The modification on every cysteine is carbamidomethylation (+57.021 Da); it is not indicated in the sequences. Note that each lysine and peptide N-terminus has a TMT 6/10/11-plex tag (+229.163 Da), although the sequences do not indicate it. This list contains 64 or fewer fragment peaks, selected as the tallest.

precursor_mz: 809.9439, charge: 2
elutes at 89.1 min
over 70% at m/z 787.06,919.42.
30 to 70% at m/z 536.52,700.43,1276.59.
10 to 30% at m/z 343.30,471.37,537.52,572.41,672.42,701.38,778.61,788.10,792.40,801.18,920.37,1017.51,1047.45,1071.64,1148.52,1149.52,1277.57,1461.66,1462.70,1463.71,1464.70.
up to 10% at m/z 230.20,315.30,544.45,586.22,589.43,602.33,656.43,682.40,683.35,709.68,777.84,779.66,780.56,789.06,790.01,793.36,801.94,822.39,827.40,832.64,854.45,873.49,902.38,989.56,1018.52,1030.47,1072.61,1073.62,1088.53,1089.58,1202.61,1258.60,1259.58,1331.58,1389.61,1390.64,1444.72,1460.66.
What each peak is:
- y5, 602.33
- y7 +GY, 822.39
- y8 +P, 919.42
- y9 +Q, 1047.45
- y10 +T, 1148.52
- y11 +Q, 1276.59
- b1 +I, 343.30
- b2 +Q, 471.37
- b3 +T, 572.41
- b4 +Q, 700.43
- b6 +PG, 854.45
- b7 +Y, 1017.51
- b8 +A, 1088.53
- b9 +N, 1202.61
- b10 +T[Formyl], 1331.58
- b11 +L, 1444.72
- y8-NH3, 902.38
- y9-NH3, 1030.47
- y11-H2O, 1258.60
- y11-NH3, 1259.58
- b4-H2O, 682.40
- a1, 315.30
- a3, 544.45
- a4, 672.42
- a7, 989.56
- p-H2O^2+, 801.18
- b4 iso1, 701.38
- y8 iso1, 920.37
- b7 iso1, 1018.52
- b8 iso1, 1089.58
- y10 iso1, 1149.52
- y11 iso1, 1277.57
Leading candidate: IQTQPGYANT[Formyl]LR
Confidence in the match: 90%
Monoisotopic mass: 1617.8678 Da | Error: +3.4 ppm | Share of listed intensity explained: 53% | Bonds covered: 11 of 11 | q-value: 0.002 | Protein's organism: Homo sapiens | Measured neutral mass: 1617.873 Da | Stretches of unproven order: none

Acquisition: In terms of species, the sample is from Homo sapiens. Conditions of this sample: strain: OCI-AML3; material: cells. Peptides were produced with trypsin as the protease. Dissociation method: CID. Fragments were measured at unit resolution, so match them within 0.5 m/z.